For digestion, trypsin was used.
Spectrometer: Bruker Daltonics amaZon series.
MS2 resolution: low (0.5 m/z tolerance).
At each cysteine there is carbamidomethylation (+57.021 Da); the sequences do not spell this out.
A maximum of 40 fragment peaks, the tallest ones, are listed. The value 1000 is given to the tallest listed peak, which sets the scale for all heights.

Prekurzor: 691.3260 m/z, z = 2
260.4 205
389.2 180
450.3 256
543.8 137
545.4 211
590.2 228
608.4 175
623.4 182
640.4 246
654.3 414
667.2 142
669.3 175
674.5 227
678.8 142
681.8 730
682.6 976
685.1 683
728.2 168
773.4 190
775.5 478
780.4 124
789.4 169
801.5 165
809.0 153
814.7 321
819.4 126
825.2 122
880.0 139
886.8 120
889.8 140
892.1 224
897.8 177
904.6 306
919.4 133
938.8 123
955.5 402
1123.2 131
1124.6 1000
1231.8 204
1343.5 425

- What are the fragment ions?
  260.4 -> y2 | 389.2 -> y3 | 450.3 -> a4 | 545.4 -> y5 | 674.5 -> y6 | 682.6 -> precursor-H2O(2+) | 775.5 -> y7 | 819.4 -> b7-H2O | 904.6 -> y8 | 1124.6 -> y10

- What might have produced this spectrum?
  WAGYETEVGEIK
Posterior probability: 99%

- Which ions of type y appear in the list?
  y2, y3, y5, y6, y7, y8 and y10.

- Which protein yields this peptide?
  Ketose-bisphosphate aldolase family protein (dnm_063300, A0A975GQU4), residues 168 to 179.

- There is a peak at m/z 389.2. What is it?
  m/z 389.2 is identified as y3, representing the last 3 residues (EIK), charge 1+.

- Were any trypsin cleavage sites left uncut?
  The peptide contains none.